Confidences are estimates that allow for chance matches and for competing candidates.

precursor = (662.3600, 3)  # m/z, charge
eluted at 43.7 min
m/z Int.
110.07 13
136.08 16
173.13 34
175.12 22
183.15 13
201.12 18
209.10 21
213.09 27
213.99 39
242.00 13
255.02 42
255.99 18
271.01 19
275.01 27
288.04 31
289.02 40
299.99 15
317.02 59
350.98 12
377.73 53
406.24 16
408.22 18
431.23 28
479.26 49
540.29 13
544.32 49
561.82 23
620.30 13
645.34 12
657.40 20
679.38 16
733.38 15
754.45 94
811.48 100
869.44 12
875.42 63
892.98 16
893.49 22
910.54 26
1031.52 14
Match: TVPPNVAPSPDVGPLLQQR
Confidence: 0.90
Modifications: none
Theoretical neutral mass: 1984.0742 Da
Precursor mass error: -8.1 ppm
Cleavages seen: 10 of 18
Protein: Proline-rich protein 14 (PRR14, Q9BWN1)
Position in protein: 545-563
Taxon: Homo sapiens
Precursor neutral mass: 1984.058 Da
Residues the ladder does not order: T1-V2, P3-A7, P8-S9, P10-D11
Matched peaks: y7 at 811.48 | y6 at 754.45 | y6^2 at 377.73 | int. PPNVA at 479.26 | y4 at 544.32 | a2 at 173.13 | y3 at 431.23 | int. PD at 213.09 | y8 at 910.54 | y10^2 at 561.82 | y1 at 175.12 | y17^2 13C at 893.49 | y5 at 657.40 | b2 at 201.12 | int. VPPN at 408.22 | y7^2 at 406.24 | b7 at 679.38 | y17^2 at 892.98

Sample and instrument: The material is from Homo sapiens. Protein cleavage by trypsin. Precursor fragmentation: HCD.